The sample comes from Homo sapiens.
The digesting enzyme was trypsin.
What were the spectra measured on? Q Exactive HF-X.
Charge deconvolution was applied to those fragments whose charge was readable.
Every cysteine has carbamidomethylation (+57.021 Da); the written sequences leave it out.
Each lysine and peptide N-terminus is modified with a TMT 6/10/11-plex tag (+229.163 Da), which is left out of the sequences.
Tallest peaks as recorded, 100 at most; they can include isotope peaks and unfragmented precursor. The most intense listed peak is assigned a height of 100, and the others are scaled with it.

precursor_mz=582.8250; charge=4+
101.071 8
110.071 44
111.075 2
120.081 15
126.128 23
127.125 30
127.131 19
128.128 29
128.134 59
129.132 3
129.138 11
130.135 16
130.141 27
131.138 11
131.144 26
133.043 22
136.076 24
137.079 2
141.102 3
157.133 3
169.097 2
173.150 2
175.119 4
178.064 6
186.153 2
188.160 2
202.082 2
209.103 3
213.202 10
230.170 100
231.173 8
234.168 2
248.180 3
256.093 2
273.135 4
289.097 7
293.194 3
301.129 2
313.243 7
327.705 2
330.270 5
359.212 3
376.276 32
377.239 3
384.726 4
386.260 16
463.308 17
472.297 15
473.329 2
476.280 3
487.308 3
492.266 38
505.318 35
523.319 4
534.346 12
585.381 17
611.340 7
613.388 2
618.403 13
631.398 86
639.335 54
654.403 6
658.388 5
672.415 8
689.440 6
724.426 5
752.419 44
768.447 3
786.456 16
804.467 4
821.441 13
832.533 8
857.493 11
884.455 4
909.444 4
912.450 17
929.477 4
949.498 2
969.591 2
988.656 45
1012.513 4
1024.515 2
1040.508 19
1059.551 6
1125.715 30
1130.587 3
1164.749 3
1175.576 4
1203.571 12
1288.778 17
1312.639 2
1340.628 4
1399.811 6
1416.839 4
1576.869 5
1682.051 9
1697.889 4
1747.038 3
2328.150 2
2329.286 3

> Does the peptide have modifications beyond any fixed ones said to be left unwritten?
No, there is none to report.

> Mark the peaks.
376.276 = y1; 463.308 = y2; 534.346 = y3; 631.398 = y4; 988.656 = y5; 1125.715 = y6; 1288.778 = y7; 1416.839 = y8; 1576.869 = y9; 377.239 = b1; 492.266 = b2; 639.335 = b3; 752.419 = b4; 912.450 = b5; 1040.508 = b6; 1203.571 = b7; 1340.628 = b8; 1697.889 = b9; 613.388 = y4-H2O; 1399.811 = y8-NH3; 611.340 = a3; 724.426 = a4; 884.455 = a5; 1012.513 = a6; 1175.576 = a7; 1312.639 = a8; 141.102 = int(PA-CO); 169.097 = int(PA); 273.135 = int(YH-CO); 289.097 = int(CQ); 301.129 = int(YH); 658.388 = int(YHK); 101.071 = immonium Q; 110.071 = immonium H; 120.081 = immonium F; 133.043 = immonium C(cam); 136.076 = immonium Y; 230.170 = intact tag; 126.128 = reporter; 127.125 = reporter; 127.131 = reporter; 128.128 = reporter; 128.134 = reporter; 129.132 = reporter; 129.138 = reporter; 130.135 = reporter; 130.141 = reporter; 131.138 = reporter; 131.144 = reporter; 111.075 = immonium H isotope; 137.079 = immonium Y isotope; 231.173 = intact tag isotope

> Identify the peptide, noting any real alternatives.
FDFLCQYHKPASK (99%)